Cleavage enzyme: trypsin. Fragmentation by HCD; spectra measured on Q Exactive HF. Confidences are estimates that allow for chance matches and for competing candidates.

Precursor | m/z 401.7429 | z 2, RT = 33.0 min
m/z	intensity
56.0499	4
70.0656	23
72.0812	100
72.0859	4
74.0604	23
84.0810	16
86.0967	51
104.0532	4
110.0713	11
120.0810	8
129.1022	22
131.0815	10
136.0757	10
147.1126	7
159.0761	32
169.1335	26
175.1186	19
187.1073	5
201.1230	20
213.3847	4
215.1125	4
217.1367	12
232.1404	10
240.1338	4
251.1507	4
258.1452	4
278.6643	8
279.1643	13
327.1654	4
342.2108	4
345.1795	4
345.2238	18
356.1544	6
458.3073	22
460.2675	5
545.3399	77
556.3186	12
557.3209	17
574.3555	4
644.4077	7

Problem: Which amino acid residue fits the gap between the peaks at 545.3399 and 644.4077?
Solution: The spacing of 99.0678 matches valine (V), whose residue mass is 99.0684.

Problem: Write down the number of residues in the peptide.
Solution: 8 residues long.

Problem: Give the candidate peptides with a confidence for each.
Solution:
* TGVSLIGR	very high

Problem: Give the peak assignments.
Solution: 175.1186 y1; 232.1404 y2; 345.2238 y3; 458.3073 y4; 545.3399 y5; 644.4077 y6; 159.0761 b2; 258.1452 b3; 345.1795 b4; 215.1125 y2-NH3; 342.2108 y7-H2O 2+; 240.1338 b3-H2O; 327.1654 b4-H2O; 74.0604 a1; 131.0815 a2; 187.1073 VS internal; 201.1230 SL internal; 72.0812 imm(V); 86.0967 imm(L/I)

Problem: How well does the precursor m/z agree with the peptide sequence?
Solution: From the calculated m/z, 401.7427, an error of +0.5 ppm follows.